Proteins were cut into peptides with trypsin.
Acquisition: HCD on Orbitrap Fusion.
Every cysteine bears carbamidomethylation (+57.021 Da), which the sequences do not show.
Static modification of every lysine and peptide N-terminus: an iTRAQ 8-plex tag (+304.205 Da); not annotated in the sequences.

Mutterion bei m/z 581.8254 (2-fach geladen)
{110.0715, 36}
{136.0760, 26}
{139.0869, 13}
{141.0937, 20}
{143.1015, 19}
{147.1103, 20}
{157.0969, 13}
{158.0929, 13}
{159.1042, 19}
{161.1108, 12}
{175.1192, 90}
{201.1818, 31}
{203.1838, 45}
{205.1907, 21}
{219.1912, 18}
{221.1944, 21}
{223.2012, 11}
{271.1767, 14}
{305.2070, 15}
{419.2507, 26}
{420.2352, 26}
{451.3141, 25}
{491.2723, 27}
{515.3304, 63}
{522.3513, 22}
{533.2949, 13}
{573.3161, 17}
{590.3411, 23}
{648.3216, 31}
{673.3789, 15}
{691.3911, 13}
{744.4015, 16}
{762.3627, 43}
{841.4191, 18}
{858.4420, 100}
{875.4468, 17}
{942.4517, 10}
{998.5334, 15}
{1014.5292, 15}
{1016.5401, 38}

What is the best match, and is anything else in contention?
NNDNLLR, high

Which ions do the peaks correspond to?
y1-NH3+ (158.0929) | y1+ (175.1192) | y2-NH3+ (271.1767) | b1+ (419.2507) | y4+ (515.3304) | b2+ (533.2949) | p-NH3++ (573.3161) | b3+ (648.3216) | y6+ (744.4015) | b4+ (762.3627) | b5+ (875.4468)

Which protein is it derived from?
F-actin-capping protein subunit alpha-1 (CAPZA1, A0PFK5), residues 41 to 47 (shared; other genes: 26).